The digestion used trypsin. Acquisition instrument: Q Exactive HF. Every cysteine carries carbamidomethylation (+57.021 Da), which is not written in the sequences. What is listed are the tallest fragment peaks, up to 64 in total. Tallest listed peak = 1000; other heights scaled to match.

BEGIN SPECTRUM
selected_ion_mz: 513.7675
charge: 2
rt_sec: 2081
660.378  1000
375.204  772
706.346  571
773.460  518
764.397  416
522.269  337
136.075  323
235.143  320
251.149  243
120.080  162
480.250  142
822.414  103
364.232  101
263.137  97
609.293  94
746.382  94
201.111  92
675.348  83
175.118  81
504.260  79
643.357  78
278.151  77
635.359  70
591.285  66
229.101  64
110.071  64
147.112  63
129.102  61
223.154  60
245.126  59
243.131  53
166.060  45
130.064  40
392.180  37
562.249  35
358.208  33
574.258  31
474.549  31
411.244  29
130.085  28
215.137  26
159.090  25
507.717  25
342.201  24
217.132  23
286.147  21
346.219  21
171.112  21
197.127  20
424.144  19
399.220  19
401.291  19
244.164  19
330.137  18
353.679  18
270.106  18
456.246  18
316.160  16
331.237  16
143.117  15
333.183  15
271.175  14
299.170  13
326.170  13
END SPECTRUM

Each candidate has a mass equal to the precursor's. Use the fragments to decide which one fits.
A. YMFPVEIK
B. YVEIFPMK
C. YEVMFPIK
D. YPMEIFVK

B, YVEIFPMK. Tally of matched b and y ions: 1 for A, 8 for B, 3 for C and 1 for D.

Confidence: almost certain, 99%
Labelled peaks: 375.204 = y3 | 764.397 = y6 | 522.269 = y4 | 136.075 = Imm-Y | 235.143 = a2 | 120.080 = Imm-F | 263.137 = b2 | 746.382 = y6-H2O | 504.260 = y4-H2O | 278.151 = y2 | 635.359 = y5 | 229.101 = PM internal | 147.112 = y1 | 129.102 = y1-H2O | 245.126 = b2-H2O | 243.131 = EI internal | 392.180 = b3 | 358.208 = IFP internal | 130.085 = y1-NH3 | 215.137 = EI-CO internal | 342.201 = VEI internal